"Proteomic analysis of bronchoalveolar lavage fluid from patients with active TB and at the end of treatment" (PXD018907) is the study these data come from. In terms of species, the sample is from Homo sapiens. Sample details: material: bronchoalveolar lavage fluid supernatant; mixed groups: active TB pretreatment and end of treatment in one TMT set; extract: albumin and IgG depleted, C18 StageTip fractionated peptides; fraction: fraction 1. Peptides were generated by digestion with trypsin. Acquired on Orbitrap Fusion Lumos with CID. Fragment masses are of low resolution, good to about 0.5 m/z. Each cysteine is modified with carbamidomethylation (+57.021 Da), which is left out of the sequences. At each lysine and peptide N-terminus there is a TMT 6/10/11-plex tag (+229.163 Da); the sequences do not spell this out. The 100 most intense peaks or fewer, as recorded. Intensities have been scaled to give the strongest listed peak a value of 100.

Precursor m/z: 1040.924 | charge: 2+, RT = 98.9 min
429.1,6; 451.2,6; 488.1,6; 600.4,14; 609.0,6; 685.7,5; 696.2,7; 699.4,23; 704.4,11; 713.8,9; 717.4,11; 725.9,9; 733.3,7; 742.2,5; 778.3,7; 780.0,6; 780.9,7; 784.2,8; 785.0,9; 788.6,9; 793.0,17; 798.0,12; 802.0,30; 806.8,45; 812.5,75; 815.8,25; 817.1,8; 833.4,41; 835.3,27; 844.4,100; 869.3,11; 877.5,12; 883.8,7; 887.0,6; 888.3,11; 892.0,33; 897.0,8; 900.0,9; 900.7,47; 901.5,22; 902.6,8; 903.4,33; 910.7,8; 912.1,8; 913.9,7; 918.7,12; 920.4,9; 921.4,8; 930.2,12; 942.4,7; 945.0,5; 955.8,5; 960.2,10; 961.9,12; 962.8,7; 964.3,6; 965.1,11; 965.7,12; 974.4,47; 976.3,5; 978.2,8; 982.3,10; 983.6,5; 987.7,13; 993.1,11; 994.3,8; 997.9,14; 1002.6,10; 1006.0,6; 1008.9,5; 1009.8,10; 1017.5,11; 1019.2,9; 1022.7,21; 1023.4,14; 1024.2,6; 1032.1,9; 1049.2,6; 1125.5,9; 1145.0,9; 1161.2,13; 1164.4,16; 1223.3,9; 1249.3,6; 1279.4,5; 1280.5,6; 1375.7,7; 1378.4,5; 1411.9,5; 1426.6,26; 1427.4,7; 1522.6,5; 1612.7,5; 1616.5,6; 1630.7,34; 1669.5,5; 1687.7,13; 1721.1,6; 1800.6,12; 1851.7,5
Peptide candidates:
#1 EESEESDEDM[Oxidation]GFGLFD (prob. 0.99)
Mods: oxidation on M10; Monoisotopic mass: 2079.8306 Da; Intensity explained: 16%; Backbone bonds with an ion: 10 of 15; Order taken from the database: E1-E2, S3-E4, D7-E8, G11-F12, F15-D16
What each peak is: b5 = 833.4, b12 = 1630.7, b10 = 1426.6, b8 = 1164.4, b13 = 1687.7, b14 = 1800.6, b4 = 704.4, b7-H2O = 1017.5, b6 = 920.4, precursor-H2O++ = 1032.1, b2 = 488.1, y4 = 451.2, b12-H2O = 1612.7, b13-H2O = 1669.5, b9 = 1279.4